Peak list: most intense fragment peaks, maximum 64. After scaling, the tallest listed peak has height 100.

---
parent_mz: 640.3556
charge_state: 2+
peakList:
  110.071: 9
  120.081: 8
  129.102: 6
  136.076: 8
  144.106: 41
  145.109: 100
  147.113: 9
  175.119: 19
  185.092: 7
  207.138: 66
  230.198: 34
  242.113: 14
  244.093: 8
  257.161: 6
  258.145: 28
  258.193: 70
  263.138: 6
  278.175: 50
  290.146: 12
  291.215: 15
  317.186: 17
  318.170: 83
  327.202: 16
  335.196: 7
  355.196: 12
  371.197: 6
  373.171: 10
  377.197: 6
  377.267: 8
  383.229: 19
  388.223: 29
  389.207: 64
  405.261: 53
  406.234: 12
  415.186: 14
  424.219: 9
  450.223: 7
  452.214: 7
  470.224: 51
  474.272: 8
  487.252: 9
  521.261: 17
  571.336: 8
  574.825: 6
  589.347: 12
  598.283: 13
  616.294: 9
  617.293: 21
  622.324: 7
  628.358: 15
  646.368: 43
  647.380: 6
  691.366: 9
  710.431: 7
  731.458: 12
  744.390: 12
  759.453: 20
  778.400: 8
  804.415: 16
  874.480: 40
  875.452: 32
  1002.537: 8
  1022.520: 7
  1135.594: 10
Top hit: [+144.1021]-LFPSC[+57.0215]SRLR
Probability: 98%
Elemental formula: C53[13C]3H94N17[15N]O14S
Calculated mass: 1278.6989 Da
Explained intensity: 28%
Backbone bonds with an ion: 5 of 8
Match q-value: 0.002
Protein match: F-box DNA helicase 1 (Fbh1, Q8K2I9)
Protein positions: 150-158
Organism: Mus musculus
Neutral mass: 1278.697 Da
Residues whose order the peaks leave open: C5-L8
Peaks accounted for:
120.081: immonium F
145.109: tag ion
175.119: y1
230.198: a1
258.193: b1
377.267: a2
405.261: b2
571.336: b4-H2O
589.347: b4
691.366: y5
778.400: y6
875.452: y7
1022.520: y8

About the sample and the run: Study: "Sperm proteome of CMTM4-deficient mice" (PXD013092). Origin (species): Mus musculus. The sample: material: sperm; itraq mix: Cmtm4 knockout and wild type. Digested with trypsin. MS used: Q Exactive.